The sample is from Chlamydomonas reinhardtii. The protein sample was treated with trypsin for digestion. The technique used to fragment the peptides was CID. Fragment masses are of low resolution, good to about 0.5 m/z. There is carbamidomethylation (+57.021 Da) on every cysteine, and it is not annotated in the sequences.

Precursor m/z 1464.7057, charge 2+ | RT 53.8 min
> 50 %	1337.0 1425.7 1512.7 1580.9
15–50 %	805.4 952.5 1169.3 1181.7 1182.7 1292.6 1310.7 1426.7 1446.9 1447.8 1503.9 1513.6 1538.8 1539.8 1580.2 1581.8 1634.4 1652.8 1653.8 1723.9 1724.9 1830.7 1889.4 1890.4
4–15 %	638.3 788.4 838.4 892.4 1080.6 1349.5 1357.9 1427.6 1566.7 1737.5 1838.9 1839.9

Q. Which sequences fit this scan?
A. TLMFVNVSPTDANIDETQNSLQYATR
Chance of being right: 0.99

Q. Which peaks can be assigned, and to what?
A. y12 (1425.7), y12 13C (1426.7), y14 (1652.8), y15 (1723.9), y10 (1181.7), y14 13C (1653.8), y11 (1310.7), b7 (805.4), y8 (952.5), y13 (1538.8), y15 13C (1724.9), y21^2 (1169.3), y11-18 or y23^2 (1292.6), b14 (1503.9), y10 13C (1182.7), y13 13C (1539.8), b8 (892.4), y7 (838.4), y24^2 (1357.9), y9 (1080.6), y16 (1838.9), y16 13C (1839.9), b7-17 (788.4), y5 (638.3)

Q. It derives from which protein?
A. Uncharacterized protein (CHLRE_06g278125v5, A0A2K3DNX1), residues 1152 to 1177 (shared; other genes: 1).

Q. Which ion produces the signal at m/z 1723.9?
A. For m/z 1723.9, the assignment is y15: the last 15 residues (ANIDETQNSLQYATR), charge 1+.

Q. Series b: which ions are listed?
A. b7, b8 and b14.

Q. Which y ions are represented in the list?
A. y5, y7, y8, y9, y10, y11, y12, y13, y14, y15, y16, y21 and y24.